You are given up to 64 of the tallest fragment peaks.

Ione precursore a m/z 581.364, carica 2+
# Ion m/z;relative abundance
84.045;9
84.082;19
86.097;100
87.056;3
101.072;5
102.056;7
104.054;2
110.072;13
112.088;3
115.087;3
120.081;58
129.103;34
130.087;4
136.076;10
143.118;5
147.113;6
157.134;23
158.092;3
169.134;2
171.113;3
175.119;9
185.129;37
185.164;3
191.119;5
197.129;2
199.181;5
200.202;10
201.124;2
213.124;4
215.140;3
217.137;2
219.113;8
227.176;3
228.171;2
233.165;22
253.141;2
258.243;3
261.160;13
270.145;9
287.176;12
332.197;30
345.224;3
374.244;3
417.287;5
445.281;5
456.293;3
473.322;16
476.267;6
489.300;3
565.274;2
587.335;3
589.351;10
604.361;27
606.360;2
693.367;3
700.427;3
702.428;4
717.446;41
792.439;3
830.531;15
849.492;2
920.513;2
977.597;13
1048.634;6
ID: IAFIIMGLRK, 0.99
Mods: none; Bond coverage: 7 of 9; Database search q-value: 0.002; Measured neutral mass: 1160.713 Da; Specificity: one end was not made by the enzyme; Residues whose order the peaks leave open: G7-R9
Fragment assignments: y1 (147.113), y4 (473.322), y5 (604.361), y6 (717.446), y7 (830.531), y8 (977.597), y8(2+) (489.300), y9 (1048.634), b2 (185.129), b3 (332.197), b4 (445.281), y1-H2O (129.103), y1-NH3 (130.087), y4-NH3 (456.293), y5-NH3 (587.335), a2 (157.134), a4 (417.287), internal GL-CO (143.118), internal GL (171.113), internal AF-CO (191.119), internal II-CO (199.181), internal AF (219.113), internal II (227.176), internal FI-CO (233.165), internal FI (261.160), internal FII (374.244), imm K-NH3 (84.082), imm L/I (86.097), imm M (104.054), imm R-NH3 (112.088), imm F (120.081)

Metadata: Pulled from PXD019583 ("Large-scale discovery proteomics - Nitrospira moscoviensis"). Material from Nitrospira moscoviensis was analysed. Sample details: strain: M-1; genome: NZ_CP011801.1; material: cells; medium: NOB mineral salts medium with nitrite; setting: membrane bioreactor, steady state; extract: membrane protein fraction (DDM solubilised). The protein sample was treated with trypsin for digestion. The peptides were measured on Q Exactive.